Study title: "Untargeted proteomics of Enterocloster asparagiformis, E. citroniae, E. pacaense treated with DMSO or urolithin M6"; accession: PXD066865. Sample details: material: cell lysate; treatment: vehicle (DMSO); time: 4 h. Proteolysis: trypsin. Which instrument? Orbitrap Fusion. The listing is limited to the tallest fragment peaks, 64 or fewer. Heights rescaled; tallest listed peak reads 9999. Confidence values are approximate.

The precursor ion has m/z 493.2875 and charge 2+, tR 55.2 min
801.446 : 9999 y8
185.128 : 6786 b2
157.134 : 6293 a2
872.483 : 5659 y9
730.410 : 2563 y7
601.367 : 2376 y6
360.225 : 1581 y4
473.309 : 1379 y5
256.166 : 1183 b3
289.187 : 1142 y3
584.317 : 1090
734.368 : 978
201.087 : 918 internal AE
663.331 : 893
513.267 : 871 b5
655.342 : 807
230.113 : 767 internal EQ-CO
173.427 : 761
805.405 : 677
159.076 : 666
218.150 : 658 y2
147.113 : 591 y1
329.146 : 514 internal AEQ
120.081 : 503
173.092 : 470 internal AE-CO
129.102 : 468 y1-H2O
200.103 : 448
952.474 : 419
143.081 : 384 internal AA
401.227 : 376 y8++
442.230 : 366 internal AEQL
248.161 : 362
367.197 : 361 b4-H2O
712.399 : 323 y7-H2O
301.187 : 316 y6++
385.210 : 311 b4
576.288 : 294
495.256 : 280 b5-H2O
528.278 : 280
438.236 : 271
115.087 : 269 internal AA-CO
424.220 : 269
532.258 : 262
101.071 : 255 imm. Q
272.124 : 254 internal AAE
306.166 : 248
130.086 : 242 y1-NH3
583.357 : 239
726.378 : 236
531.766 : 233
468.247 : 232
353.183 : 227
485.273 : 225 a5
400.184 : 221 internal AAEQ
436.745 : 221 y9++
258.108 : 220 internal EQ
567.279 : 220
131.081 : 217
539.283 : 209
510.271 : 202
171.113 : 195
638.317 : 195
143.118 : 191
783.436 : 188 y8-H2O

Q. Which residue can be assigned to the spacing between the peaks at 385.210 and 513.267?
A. Measured gap 128.057 versus residue mass 128.059: a match to glutamine (Q).

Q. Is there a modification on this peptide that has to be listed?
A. Modifications to report: none.

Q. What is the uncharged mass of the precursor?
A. With 1.00728 as the proton mass, (m/z − 1.00728) × 2 = 984.560 Da.

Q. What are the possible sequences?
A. IAAEQLAAAK
Certainty: confident, 99%

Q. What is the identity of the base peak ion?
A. The ion y8 gives the peak at m/z 801.446; it corresponds to the last 8 residues (AEQLAAAK), charge 1+.

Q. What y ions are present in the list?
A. y1, y2, y3, y4, y5, y6, y7, y8 and y9.

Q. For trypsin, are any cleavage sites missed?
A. Count: 0.

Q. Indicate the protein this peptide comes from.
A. Large ribosomal subunit protein bL9 (rplI, A0A3E2V3G9, Enterocloster citroniae), residues 57 to 66.